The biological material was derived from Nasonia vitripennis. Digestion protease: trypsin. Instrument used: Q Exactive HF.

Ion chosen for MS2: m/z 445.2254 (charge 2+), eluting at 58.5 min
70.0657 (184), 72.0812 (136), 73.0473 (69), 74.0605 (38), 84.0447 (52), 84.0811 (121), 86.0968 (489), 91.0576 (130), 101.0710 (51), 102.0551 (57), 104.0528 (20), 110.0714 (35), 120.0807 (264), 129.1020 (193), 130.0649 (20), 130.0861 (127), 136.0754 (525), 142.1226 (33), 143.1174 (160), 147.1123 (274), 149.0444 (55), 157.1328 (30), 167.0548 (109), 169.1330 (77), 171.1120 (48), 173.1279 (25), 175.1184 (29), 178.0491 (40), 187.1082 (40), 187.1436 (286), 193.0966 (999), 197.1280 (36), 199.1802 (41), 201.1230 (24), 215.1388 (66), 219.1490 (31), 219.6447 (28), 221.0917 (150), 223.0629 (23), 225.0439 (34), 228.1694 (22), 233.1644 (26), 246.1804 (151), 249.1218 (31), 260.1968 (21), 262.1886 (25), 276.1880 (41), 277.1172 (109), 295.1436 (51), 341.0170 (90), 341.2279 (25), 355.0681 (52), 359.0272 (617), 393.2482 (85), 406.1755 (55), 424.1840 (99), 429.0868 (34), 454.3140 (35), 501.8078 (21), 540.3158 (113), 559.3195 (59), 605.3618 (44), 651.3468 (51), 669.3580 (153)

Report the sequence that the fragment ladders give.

The precursor at m/z 445.2254, charge 2+, has a neutral mass of 888.436 Da.

We read the y series from the C-terminus, starting from water plus a proton (19.018):
y1 147.1123: +128.0945 = K
y2 246.1804: +99.0681 = V
y3 393.2482: +147.0678 = F
y4 540.3158: +147.0676 = F
y5 669.3580: +129.0422 = E
What remains between the final y ion and the whole peptide (MH+)? 220.09 = tentatively G + Y, order unknown

Result: [gap 220.09]EFFVK, incomplete where a mass is shown.

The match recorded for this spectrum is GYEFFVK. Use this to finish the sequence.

Gap 220.09 -> GY (220.085)
Peptide mass: 888.438 Da (calculated).

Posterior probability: 99%
Marked peaks:
147.1123 y1
246.1804 y2
393.2482 y3
540.3158 y4
669.3580 y5
221.0917 b2
129.1020 y1-H2O
130.0861 y1-NH3
228.1694 y2-H2O
651.3468 y5-H2O
193.0966 a2
249.1218 internal EF-CO
277.1172 internal EF
295.1436 internal FF
406.1755 internal EFF-H2O
424.1840 internal EFF
72.0812 Imm-V
84.0447 Imm-E-H2O
84.0811 Imm-K-NH3
102.0551 Imm-E
120.0807 Imm-F
136.0754 Imm-Y